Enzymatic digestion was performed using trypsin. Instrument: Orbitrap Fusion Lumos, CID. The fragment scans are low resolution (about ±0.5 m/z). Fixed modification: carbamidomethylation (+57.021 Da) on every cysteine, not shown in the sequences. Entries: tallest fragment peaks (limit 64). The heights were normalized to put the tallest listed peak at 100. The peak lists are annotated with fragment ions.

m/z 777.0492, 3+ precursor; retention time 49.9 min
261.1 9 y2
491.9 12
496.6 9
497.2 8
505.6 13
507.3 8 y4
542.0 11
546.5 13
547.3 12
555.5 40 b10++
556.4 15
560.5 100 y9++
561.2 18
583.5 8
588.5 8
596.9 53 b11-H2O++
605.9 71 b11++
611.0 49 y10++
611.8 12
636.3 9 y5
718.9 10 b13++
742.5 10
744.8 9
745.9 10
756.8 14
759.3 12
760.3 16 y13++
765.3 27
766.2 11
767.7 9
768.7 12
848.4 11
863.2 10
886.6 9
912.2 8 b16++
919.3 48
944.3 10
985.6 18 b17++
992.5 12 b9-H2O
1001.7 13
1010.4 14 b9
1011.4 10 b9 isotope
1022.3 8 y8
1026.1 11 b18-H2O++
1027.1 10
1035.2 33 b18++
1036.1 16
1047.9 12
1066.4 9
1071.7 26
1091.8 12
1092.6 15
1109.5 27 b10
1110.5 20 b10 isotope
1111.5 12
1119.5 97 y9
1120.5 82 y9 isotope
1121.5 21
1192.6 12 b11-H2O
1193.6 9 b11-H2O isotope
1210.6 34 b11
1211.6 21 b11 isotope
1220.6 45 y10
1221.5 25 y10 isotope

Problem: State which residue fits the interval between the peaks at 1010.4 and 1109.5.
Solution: Gap: 99.1 | Match: valine (V) | Residue mass: 99.1

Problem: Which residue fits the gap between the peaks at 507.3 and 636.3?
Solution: Delta = 129.0; match: glutamate (E) (residue mass 129.0).

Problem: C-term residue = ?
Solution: Lysine (K).

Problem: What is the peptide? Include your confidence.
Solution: EQQSHLSSIVTPEEQEFVNK
Conf.: 0.99

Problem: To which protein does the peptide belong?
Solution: Aggrecan core protein (Acan, Q61282), residues 1952 to 1971.

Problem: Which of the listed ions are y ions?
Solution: y2, y4, y5, y8, y9, y10 and y13.

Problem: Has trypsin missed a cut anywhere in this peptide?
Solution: None present.